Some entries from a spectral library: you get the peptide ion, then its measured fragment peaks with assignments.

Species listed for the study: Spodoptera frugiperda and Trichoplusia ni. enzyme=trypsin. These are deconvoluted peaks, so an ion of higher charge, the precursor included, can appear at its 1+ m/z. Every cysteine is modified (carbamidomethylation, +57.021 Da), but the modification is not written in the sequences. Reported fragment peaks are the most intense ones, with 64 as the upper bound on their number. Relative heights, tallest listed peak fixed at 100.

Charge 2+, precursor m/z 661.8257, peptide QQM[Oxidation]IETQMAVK
110.072 / 15, 128.082 / 12, 129.066 / 25
129.102 / 42 [y1-H2O], 130.086 / 40 [y1-NH3], 136.076 / 31
146.092 / 23, 147.113 / 73 [y1], 166.053 / 8
169.134 / 7, 195.076 / 10, 211.119 / 11
212.103 / 15 [internal-TQ-H2O], 222.087 / 34, 226.082 / 9
230.114 / 14 [internal-TQ], 233.132 / 19, 234.145 / 13
239.114 / 26 [b2-H2O], 240.098 / 63 [b2-NH3], 246.181 / 32 [y2]
257.125 / 18 [b2], 278.114 / 6, 295.140 / 12
304.096 / 7, 317.218 / 30 [y3], 323.135 / 15
331.198 / 33, 341.144 / 14 [internal-ETQ-H2O], 359.156 / 8 [internal-ETQ]
361.153 / 11 [internal-TQM], 370.106 / 21, 386.149 / 8 [b3-H2O]
387.133 / 100 [b3-NH3], 391.198 / 7, 408.224 / 9
432.190 / 11 [internal-TQMA], 448.259 / 23 [y4], 455.203 / 6
472.182 / 7, 500.220 / 7 [b4-NH3], 543.219 / 9
561.234 / 12, 565.265 / 8, 576.317 / 9 [y5]
628.272 / 15 [b5-H2O], 677.365 / 42 [y6], 711.313 / 11
729.322 / 13 [b6-H2O], 788.395 / 14 [y7-H2O], 793.379 / 15
806.407 / 53 [y7], 839.370 / 11, 857.382 / 23 [b7-H2O]
919.492 / 30 [y8], 924.421 / 9, 929.481 / 7
988.422 / 12 [b8-H2O], 995.457 / 16, 1002.528 / 22 [y9-CH4SO]
1059.459 / 11 [b9-H2O], 1066.528 / 10 [y9], 1240.632 / 34
1304.633 / 21
Probability correct: 99%

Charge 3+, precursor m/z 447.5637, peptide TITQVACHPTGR
110.072 / 43 [immonium H], 115.087 / 3, 119.082 / 17
120.081 / 6, 129.066 / 3, 129.102 / 18
130.086 / 8, 131.082 / 4 [internal-TG-CO], 133.043 / 6 [immonium C(cam)]
136.076 / 12, 141.102 / 3, 142.123 / 7
143.118 / 7 [internal-VA-CO], 147.113 / 9, 156.077 / 3
158.092 / 3 [y1-NH3], 159.077 / 3 [internal-TG], 169.133 / 2
171.113 / 3 [internal-VA], 175.119 / 14 [y1], 183.113 / 3
185.071 / 2, 185.165 / 7, 187.144 / 100 [a2]
195.076 / 10, 200.139 / 4, 202.118 / 2 [internal-TQ-CO]
212.103 / 5 [internal-TQ-H2O], 215.139 / 12 [b2], 215.624 / 3 [y4++]
223.108 / 10, 226.155 / 3, 230.114 / 33 [internal-TQ]
232.140 / 3 [y2], 235.119 / 4 [internal-HP], 244.166 / 9
251.151 / 2, 298.096 / 3 [internal-CH], 301.186 / 3
329.182 / 6 [internal-TQV], 333.190 / 4 [y3], 341.219 / 6
400.233 / 2, 413.217 / 3 [y4-NH3], 417.247 / 4
430.241 / 42 [y4], 440.207 / 2, 504.246 / 3 [y9-H2O++]
544.329 / 2, 554.304 / 6, 567.300 / 19 [y5]
616.305 / 7, 653.373 / 2, 680.301 / 4
727.330 / 16 [y6], 798.366 / 35 [y7], 897.436 / 31 [y8]
930.479 / 2, 1008.473 / 10, 1065.502 / 3
1067.536 / 5, 1126.544 / 4 [y10], 1129.553 / 2
1236.621 / 2
Probability correct: 99%

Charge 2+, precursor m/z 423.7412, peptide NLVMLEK
125.071 / 5, 129.102 / 22 [y1-H2O], 130.086 / 16 [y1-NH3]
136.076 / 1, 138.091 / 4, 141.102 / 10
147.113 / 29 [y1], 153.102 / 2, 155.118 / 24
158.092 / 2, 159.092 / 10, 166.086 / 3
170.060 / 4, 171.113 / 9, 175.119 / 3
182.129 / 1, 183.113 / 27, 185.071 / 3
185.165 / 5 [internal-LV-CO], 199.108 / 3, 200.139 / 100 [a2]
203.121 / 13 [internal-VM-CO], 211.107 / 3 [b2-NH3], 213.159 / 4 [internal-LV]
215.114 / 2, 215.139 / 4 [internal-LE-CO], 217.137 / 12 [internal-ML-CO]
228.134 / 15 [b2], 231.116 / 25 [internal-VM], 232.140 / 27
240.134 / 9, 243.134 / 9 [internal-LE], 245.132 / 9 [internal-ML]
258.145 / 34 [y2-H2O], 265.154 / 15, 276.155 / 32 [y2]
284.138 / 7, 293.149 / 16, 306.181 / 10
327.202 / 6 [b3], 330.140 / 2, 344.200 / 10 [internal-LVM]
347.167 / 7, 353.218 / 1, 371.712 / 3
374.174 / 6 [internal-MLE], 389.239 / 32 [y3], 399.223 / 2
445.247 / 2, 460.251 / 17, 473.243 / 3 [internal-VMLE]
520.280 / 43 [y4], 530.265 / 2, 537.272 / 2
619.347 / 38 [y5], 629.305 / 3, 629.323 / 2
646.330 / 23, 722.408 / 4, 732.432 / 3 [y6]
742.415 / 4, 743.382 / 10, 743.407 / 3
812.422 / 10
Probability correct: 99%